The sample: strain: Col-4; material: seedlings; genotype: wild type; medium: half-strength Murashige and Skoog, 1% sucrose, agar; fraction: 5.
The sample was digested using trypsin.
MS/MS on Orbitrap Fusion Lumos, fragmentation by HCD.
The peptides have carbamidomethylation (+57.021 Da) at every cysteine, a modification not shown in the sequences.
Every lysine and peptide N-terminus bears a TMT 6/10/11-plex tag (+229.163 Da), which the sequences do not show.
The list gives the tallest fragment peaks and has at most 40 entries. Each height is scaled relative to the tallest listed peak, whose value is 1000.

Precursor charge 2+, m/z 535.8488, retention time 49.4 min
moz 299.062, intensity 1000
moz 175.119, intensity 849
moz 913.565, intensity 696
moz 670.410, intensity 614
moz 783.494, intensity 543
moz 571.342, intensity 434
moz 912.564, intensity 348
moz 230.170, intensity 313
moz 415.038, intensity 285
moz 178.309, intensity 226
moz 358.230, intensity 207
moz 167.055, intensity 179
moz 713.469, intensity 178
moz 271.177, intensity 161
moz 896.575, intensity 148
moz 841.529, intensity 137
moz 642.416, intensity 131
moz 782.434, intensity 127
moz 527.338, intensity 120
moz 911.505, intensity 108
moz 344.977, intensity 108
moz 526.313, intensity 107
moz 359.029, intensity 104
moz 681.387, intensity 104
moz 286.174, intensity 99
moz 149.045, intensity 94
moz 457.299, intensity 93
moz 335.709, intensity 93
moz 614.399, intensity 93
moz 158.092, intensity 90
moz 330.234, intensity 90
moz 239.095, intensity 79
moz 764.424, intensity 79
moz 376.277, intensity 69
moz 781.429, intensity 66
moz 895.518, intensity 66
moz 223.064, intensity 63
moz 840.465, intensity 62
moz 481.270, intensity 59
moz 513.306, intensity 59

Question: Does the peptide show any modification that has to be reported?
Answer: The answer is no.

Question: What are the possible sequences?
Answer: QVNVLLR (0.99)

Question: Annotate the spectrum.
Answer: y1 175.119 | y5 614.399 | y6 713.469 | b1 358.230 | b2 457.299 | b3 571.342 | b4 670.410 | b5 783.494 | b6 896.575 | y1-NH3 158.092 | y2-NH3 271.177 | a1 330.234 | a4 642.416 | precursor-NH3^2+ 527.338 | cleaved tag 230.170

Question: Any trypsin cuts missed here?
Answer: Count: 0.